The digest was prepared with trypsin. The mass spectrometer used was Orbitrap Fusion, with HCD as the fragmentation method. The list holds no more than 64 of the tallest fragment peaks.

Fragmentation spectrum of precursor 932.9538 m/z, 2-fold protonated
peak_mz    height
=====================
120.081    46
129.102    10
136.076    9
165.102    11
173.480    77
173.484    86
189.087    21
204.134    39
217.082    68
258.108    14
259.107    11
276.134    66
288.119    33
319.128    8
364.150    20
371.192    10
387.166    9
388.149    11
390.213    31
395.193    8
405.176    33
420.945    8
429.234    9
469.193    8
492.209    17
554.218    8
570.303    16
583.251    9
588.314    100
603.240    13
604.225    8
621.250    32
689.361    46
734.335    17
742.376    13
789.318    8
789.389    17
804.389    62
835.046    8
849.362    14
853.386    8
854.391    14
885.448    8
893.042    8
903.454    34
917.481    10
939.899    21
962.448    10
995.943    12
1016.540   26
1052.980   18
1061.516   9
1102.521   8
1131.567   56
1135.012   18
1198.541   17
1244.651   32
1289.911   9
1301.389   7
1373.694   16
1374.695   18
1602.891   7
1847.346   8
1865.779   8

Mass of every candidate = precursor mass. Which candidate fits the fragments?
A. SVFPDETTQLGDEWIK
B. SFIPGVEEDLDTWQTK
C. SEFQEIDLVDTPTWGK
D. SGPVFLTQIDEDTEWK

Best fit: C
Ion matches (b and y): 0 for A, 0 for B, 18 for C and 0 for D.

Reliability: confident
Fragment annotation: immonium F = 120.081, y1-18 = 129.102, a2 = 189.087, y2 = 204.134, b2 = 217.082, QE internal = 258.108, FQ internal = 276.134, b3 = 364.150, QEI internal = 371.192, EFQ-18 internal = 387.166, y3 = 390.213, EFQ internal = 405.176, LVDT internal = 429.234, b4 = 492.209, y5-18 = 570.303, y5 = 588.314, b5-18 = 603.240, b5-17 = 604.225, b5 = 621.250, y6 = 689.361, b6 = 734.335, y13-18^2+ = 742.376, y7 = 804.389, b7 = 849.362, y8-18 = 885.448, y8 = 903.454, b8 = 962.448, y9 = 1016.540, b9 = 1061.516, y10 = 1131.567, y11 = 1244.651, y12 = 1373.694, y12 M+1 = 1374.695